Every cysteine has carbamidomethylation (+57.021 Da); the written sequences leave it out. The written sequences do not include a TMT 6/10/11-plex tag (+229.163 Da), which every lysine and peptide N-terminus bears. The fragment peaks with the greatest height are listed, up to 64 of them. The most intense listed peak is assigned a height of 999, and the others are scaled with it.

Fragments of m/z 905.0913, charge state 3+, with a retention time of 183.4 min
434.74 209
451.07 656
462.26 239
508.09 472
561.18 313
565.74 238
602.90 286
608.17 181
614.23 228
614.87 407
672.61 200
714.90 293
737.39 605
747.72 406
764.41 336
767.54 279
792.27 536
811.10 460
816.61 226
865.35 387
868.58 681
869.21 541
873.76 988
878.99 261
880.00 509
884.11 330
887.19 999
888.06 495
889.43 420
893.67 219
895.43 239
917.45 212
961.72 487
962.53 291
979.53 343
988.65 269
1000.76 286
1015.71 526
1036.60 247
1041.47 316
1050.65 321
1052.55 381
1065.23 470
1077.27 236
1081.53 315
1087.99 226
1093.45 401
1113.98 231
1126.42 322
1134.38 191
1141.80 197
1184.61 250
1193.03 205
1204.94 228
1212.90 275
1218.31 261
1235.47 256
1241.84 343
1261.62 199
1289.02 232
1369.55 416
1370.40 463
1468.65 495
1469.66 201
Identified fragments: 462.26 (y4), 561.18 (y5 +V), 792.27 (y7 +CA), 1093.45 (y9 +DW), 1369.55 (y11 +EF), 1468.65 (y12 +V), 1134.38 (y20^2+), 764.41 (b5), 451.07 (b6^2+ +H), 672.61 (b11^2+), 811.10 (b13^2+ +EF), 868.58 (b14^2+ +D), 961.72 (b15^2+ +W), 1041.47 (b16^2+ +C), 1077.27 (b17^2+ +A), 1126.42 (b18^2+ +V), 614.23 (y6-H2O or b10-H2O^2+), 737.39 (b12^2+ or y19^3+), 1469.66 (y12 isotope)
Top candidate: GCGPYHIGSSVEFDWCAVSSIR (confidence 99%)
Error: -3.9 ppm
Explained intensity: 32%
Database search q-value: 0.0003
Species: Rattus norvegicus
Measured neutral mass: 2712.252 Da
Peptide ends: one end was not made by the enzyme

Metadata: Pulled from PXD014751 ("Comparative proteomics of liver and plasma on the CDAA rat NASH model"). Organism(s): Rattus norvegicus. Experimental condition: strain: Han Wistar (RjHan:WI); time: 12 weeks on diet; diet: CDAA and CSAA animals mixed in one TMT plex. Protein cleavage by trypsin. Fragmentation: CID; instrument: Orbitrap Fusion Lumos. Fragment masses are of low resolution, good to about 0.5 m/z.